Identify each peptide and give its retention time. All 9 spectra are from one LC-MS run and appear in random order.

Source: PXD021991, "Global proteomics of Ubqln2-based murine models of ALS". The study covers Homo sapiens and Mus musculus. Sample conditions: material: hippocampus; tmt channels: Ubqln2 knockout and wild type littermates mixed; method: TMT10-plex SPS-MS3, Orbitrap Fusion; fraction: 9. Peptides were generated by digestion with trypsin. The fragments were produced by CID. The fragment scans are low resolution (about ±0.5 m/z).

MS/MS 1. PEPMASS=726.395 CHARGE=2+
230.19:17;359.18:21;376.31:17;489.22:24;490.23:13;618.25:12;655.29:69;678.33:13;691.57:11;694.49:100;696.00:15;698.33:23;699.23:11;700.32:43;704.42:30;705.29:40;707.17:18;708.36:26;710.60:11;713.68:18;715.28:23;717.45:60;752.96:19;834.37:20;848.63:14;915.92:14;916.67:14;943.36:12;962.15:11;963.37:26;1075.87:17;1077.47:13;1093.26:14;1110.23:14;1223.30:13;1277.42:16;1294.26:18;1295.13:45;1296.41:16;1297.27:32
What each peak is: 359.18 b1; 376.31 y1; 489.22 y2; 490.23 b2; 618.25 y3; 705.29 b4; 717.45 prec-H2O^2+; 834.37 b5; 963.37 b6
Top candidate: (+229.16)-EMNTEELK(+229.16) [99%]
Recorded at 61.0 min

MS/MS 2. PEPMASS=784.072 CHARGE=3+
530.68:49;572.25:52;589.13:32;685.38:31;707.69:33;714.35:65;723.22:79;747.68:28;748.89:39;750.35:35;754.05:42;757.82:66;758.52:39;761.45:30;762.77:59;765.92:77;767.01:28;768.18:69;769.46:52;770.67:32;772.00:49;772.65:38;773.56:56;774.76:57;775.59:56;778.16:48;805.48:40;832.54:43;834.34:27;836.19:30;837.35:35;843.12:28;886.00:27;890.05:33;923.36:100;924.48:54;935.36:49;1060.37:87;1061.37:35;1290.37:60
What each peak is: 530.68 y9^2+; 572.25 b3; 685.38 b4; 714.35 b10^2+; 723.22 y6; 757.82 b11^2+; 778.16 prec-H2O^3+; 834.34 b13-NH3^2+ or b13-H2O^2+; 836.19 y7; 843.12 b13^2+; 890.05 y15^2+; 923.36 y8; 924.48 y8 13C; 935.36 b6; 1060.37 y9; 1061.37 y9 13C
Top candidate: (+229.16)-NLDLSYNQLHSLGSEQFR [99%]
Recorded at 129.3 min

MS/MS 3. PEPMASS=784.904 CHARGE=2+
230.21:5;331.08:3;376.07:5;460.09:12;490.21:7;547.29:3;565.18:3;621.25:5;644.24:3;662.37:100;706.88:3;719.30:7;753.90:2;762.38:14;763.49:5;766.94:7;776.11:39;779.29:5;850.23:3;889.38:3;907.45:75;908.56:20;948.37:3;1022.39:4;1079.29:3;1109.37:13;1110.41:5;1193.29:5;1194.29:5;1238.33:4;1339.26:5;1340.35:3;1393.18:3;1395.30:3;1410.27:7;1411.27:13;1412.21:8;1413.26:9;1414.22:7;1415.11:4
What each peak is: 331.08 b1; 376.07 y1; 460.09 b2; 490.21 y2; 547.29 b3; 621.25 y3; 644.24 b4-H2O; 662.37 b4; 719.30 b5; 762.38 y5-NH3 or a6; 776.11 prec-H2O^2+; 779.29 y5; 850.23 y6; 889.38 y7-H2O; 907.45 y7; 908.56 y7 13C; 948.37 b8; 1022.39 y8; 1079.29 b9; 1109.37 y9; 1110.41 y9 13C; 1193.29 b10; 1238.33 y10
Top candidate: (+229.16)-TESDGAGTMNK(+229.16) [99%]
Recorded at 26.0 min

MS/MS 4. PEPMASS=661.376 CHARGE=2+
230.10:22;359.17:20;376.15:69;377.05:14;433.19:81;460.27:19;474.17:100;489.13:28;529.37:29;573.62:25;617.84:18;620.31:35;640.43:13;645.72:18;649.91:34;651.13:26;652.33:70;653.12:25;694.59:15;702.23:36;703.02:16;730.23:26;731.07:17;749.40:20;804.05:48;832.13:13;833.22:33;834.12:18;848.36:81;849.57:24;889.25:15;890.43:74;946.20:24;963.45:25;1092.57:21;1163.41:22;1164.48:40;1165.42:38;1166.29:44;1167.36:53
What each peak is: 359.17 b1 or y1-NH3; 376.15 y1; 377.05 y1 13C; 474.17 b2; 489.13 y2; 620.31 y3; 652.33 prec-H2O^2+; 702.23 b4; 749.40 y4; 833.22 b5; 834.12 b5 13C; 848.36 y5; 963.45 y6
Top candidate: (+229.16)-EDVEMLK(+229.16) [99%]
Recorded at 79.4 min

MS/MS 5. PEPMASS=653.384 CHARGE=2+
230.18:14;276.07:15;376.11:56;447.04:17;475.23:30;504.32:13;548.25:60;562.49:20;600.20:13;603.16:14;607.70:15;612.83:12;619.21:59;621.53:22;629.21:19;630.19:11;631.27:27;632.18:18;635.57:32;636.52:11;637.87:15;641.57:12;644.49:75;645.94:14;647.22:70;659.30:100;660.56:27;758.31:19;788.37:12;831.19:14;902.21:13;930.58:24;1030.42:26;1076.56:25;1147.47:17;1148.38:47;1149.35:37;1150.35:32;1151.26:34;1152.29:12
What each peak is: 376.11 y1; 447.04 b2; 475.23 y2; 548.25 b3; 562.49 y3; 629.21 b4-H2O; 644.49 prec-H2O^2+; 647.22 b4; 659.30 y4; 758.31 y5; 831.19 b6; 930.58 b7
Top candidate: (+229.16)-GC(+57.02)TVPSVK(+229.16) [99%]
Recorded at 51.7 min

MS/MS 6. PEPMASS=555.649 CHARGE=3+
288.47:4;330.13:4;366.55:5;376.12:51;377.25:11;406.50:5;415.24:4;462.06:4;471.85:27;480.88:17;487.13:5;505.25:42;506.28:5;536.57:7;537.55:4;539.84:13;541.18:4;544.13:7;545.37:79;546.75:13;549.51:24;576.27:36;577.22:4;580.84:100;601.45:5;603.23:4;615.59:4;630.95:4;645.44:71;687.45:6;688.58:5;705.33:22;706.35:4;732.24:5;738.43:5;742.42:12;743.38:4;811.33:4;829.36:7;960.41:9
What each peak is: 376.12 y1; 377.25 y1 13C; 415.24 b6^2+; 471.85 b7-H2O^2+; 480.88 b7^2+; 505.25 y2; 506.28 y2 13C; 545.37 b8^2+; 549.51 prec-H2O^3+; 576.27 y3; 577.22 y3 13C; 580.84 b9^2+; 645.44 b10^2+; 705.33 y4; 706.35 y4 13C; 742.42 b5; 743.38 b5 13C; 829.36 b6; 960.41 b7
Top candidate: (+229.16)-TGLLQSMEAEK(+229.16) [99%]
Recorded at 113.4 min

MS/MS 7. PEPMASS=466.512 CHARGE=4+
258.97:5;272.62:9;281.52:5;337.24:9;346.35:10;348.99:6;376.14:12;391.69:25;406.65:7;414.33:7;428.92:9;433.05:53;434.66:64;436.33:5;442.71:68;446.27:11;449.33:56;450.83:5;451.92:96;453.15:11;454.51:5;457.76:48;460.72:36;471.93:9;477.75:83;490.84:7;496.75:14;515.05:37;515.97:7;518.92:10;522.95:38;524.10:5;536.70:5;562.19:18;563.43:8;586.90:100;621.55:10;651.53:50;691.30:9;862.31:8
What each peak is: 281.52 y3^2+; 346.35 y4^2+; 376.14 y1; 433.05 y2; 522.95 b7^2+; 562.19 y3; 586.90 b8^2+; 651.53 b9^2+; 691.30 y4
Top candidate: (+229.16)-TREVTDLQEEGK(+229.16) [95%]
Recorded at 101.4 min

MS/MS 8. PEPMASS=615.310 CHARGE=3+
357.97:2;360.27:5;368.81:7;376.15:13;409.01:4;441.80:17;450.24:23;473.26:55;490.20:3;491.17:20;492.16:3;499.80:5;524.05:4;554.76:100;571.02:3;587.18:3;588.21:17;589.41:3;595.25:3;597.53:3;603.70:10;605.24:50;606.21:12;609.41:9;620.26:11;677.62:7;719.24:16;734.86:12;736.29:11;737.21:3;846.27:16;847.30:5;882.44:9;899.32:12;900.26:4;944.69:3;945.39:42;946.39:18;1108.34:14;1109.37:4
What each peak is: 368.81 y4^2+; 376.15 y1; 450.24 y5^2+; 473.26 b6^2+; 491.17 y2; 492.16 y2 13C; 499.80 y6^2+; 554.76 b7^2+; 587.18 y3-H2O; 588.21 y3-NH3; 589.41 y3-NH3 13C; 605.24 y3; 606.21 y3 13C; 609.41 prec-H2O^3+; 620.26 b8^2+; 719.24 y4-NH3 or y10-NH3^2+; 734.86 b10^2+; 736.29 y4; 737.21 y4 13C; 846.27 b5; 847.30 b5 13C; 899.32 y5; 900.26 y5 13C; 945.39 b6; 946.39 b6 13C; 1108.34 b7; 1109.37 b7 13C
Top candidate: (+229.16)-C(+57.02)LDPMVYMNDK(+229.16) [99%]
Recorded at 135.5 min

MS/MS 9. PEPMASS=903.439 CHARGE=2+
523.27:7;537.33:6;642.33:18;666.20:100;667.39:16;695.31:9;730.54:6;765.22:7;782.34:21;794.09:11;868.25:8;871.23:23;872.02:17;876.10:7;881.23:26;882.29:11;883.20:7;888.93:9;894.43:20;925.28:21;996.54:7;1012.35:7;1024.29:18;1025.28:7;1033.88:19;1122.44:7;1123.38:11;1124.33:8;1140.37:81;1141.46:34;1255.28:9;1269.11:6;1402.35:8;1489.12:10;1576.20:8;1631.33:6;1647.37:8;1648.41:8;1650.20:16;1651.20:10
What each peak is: 523.27 a3; 537.33 y4; 666.20 b4; 667.39 b4 13C; 695.31 y6; 765.22 y7-NH3; 782.34 y7; 794.09 b5; 881.23 y8; 882.29 y8 13C; 894.43 prec-H2O^2+; 925.28 b6; 996.54 a7; 1012.35 y9; 1024.29 b7; 1025.28 b7 13C; 1122.44 y10-H2O; 1123.38 y10-NH3; 1124.33 y10-NH3 13C; 1140.37 y10; 1141.46 y10 13C; 1255.28 y11; 1402.35 y12
Top candidate: (+229.16)-SSFDQMVSGTSFQR [99%]
Recorded at 99.6 min